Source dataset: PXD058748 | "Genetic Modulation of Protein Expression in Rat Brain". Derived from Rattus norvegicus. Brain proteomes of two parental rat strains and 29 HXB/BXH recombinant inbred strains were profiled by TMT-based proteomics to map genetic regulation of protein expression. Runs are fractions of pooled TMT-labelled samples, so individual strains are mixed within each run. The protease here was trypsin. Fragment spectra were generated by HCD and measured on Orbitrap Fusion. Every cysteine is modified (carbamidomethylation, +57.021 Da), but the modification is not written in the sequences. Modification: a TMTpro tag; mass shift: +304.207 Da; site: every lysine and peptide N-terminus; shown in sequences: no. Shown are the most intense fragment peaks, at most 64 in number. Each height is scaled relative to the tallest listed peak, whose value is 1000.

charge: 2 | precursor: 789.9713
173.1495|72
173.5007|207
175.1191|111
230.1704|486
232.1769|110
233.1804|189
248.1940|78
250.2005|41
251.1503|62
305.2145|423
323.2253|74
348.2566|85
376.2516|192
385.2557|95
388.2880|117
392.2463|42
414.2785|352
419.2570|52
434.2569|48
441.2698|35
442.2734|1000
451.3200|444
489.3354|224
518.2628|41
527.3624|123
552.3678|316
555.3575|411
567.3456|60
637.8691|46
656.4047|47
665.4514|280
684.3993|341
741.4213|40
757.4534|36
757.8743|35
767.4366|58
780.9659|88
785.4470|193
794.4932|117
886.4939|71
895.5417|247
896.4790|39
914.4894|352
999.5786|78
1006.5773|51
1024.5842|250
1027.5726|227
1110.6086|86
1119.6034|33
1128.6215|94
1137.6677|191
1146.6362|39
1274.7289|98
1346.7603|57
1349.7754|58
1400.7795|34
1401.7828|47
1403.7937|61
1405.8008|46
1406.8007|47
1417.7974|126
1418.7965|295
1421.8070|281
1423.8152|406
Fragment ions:
- 451.3200: y1 +K
- 552.3678: y2 +T
- 665.4514: y3 +L
- 794.4932: y4 +E
- 895.5417: y5 +T
- 1024.5842: y6 +E
- 1137.6677: y7 +L
- 442.2734: b1 +H
- 555.3575: b2 +L
- 684.3993: b3 +E
- 785.4470: b4 +T
- 914.4894: b5 +E
- 1027.5726: b6 +L
- 1128.6215: b7 +T
- 1006.5773: y6-H2O
- 767.4366: b4-H2O
- 896.4790: b5-H2O
- 1110.6086: b7-H2O
- 414.2785: a1
- 527.3624: a2
- 656.4047: a3
- 757.4534: a4
- 886.4939: a5
- 999.5786: a6
- 780.9659: precursor-H2O^2
- 305.2145: intact tag
Peptide candidates: {"HLETELTK": "secure"}
Modified residues: only the fixed ones; Monoisotopic mass: 1577.9274 Da; Precursor mass error: +0.4 ppm; Intensity explained: 59%; Bond coverage: 7 of 7; Measured neutral mass: 1577.928 Da; Residues the ladder does not order: none